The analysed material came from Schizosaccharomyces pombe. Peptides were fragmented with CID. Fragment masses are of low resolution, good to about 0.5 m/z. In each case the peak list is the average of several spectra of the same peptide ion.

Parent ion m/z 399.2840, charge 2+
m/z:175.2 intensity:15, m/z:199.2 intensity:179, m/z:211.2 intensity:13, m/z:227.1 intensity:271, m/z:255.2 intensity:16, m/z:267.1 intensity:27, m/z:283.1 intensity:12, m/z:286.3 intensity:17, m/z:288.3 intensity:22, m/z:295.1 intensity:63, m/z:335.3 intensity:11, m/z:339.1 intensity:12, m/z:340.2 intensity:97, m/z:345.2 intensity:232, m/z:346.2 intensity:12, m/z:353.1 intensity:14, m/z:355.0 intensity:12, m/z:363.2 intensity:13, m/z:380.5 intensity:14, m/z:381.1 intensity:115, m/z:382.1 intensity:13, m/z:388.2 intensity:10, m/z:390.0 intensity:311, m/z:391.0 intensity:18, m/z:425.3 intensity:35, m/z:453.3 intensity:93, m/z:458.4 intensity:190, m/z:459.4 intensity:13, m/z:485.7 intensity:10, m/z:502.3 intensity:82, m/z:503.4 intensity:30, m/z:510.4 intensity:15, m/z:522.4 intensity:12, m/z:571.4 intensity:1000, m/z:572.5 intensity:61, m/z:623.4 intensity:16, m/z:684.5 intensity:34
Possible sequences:
  ILLLGIR	99%
Bond coverage: 5 of 6
Source protein: Large ribosomal subunit protein uL10m (mrp11, Q09724)
Position in protein: 150-156
Taxon: Schizosaccharomyces pombe
Ions assigned: {"a(2)": 199.2, "b(2)": 227.1, "y(2)": 288.3, "b(3)": 340.2, "y(3)": 345.2, "prec-H2O++": 390.0, "a(4)": 425.3, "b(4)": 453.3, "y(4)": 458.4, "y(4) iso1": 459.4, "y(5)": 571.4, "y(5) iso1": 572.5, "y(6)": 684.5}